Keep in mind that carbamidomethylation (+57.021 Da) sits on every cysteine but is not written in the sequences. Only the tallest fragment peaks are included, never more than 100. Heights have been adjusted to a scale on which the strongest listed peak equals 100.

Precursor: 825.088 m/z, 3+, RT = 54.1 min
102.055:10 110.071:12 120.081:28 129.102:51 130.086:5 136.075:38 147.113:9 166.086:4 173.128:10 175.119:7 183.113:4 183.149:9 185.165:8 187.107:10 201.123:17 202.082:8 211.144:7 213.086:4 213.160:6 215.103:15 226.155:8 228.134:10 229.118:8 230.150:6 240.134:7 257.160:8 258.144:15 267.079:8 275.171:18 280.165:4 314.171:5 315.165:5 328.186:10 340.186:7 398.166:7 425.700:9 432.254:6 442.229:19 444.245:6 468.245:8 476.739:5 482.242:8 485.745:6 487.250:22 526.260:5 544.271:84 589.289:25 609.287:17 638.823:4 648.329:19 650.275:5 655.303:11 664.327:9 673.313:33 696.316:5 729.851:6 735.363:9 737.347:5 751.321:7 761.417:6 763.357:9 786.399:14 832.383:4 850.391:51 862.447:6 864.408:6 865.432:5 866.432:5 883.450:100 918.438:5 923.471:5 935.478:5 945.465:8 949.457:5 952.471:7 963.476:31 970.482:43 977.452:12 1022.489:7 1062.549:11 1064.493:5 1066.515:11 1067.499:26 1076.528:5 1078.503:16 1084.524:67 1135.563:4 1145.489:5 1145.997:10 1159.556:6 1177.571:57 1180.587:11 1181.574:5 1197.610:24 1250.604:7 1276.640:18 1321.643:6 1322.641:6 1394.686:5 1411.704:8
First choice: VTKDGYADIVDVLNSPLEGPDQK
Est. probability: 99%
PTMs: none
Calculated monoisotopic mass: 2472.2384 Da
Intensity explained: 81%
Bonds covered: 18 of 22
Observed mass: 2472.242 Da
Residues the ladder does not order: V1-T2, K3-D4, G5-Y6, P20-D21
Fragment ions: 147.113 y1, 275.171 y2, 487.250 y4, 544.271 y5, 673.313 y6, 786.399 y7, 883.450 y8, 442.229 y8^2, 970.482 y9, 485.745 y9^2, 1084.524 y10, 1197.610 y11, 1411.704 y13, 201.123 b2, 444.245 b4, 664.327 b6, 735.363 b7, 850.391 b8, 425.700 b8^2, 963.476 b9, 482.242 b9^2, 1062.549 b10, 1177.571 b11, 589.289 b11^2, 1276.640 b12, 638.823 b12^2, 129.102 y1-H2O, 130.086 y1-NH3, 257.160 y2-H2O, 258.144 y2-NH3, 526.260 y5-H2O, 655.303 y6-H2O, 865.432 y8-H2O, 866.432 y8-NH3, 952.471 y9-H2O, 476.739 y9-H2O^2, 1066.515 y10-H2O, 1067.499 y10-NH3, 1180.587 y11-NH3, 1394.686 y13-NH3, 183.113 b2-H2O, 832.383 b8-H2O, 945.465 b9-H2O, 1159.556 b11-H2O, 173.128 a2, 935.478 a9, 183.149 int(PL-CO), 185.165 int(IV-CO), 187.107 int(VD-CO), 202.082 int(NS), 211.144 int(PL), 213.086 int(PD), 213.160 int(IV), 215.103 int(VD), 228.134 int(LN), 229.118 int(DI), 230.150 int(TK), 314.171 int(VDV), 315.165 int(LNS), 328.186 int(DIV), 340.186 int(PLE), 398.166 int(GPDQ), 609.287 int(PLEGPD), 102.055 E immonium, 136.075 Y immonium

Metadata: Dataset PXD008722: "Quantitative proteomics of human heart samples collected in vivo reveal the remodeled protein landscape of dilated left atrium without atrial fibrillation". Taxon: Homo sapiens. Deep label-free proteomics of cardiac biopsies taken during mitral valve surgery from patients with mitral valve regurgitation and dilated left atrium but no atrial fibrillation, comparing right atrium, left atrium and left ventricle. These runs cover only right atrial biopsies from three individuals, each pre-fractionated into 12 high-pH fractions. Sample details: material: right atrium biopsy; clinical group: mitral valve regurgitation; fraction: 4. The proteins were cleaved with trypsin. Acquisition: HCD on Q Exactive.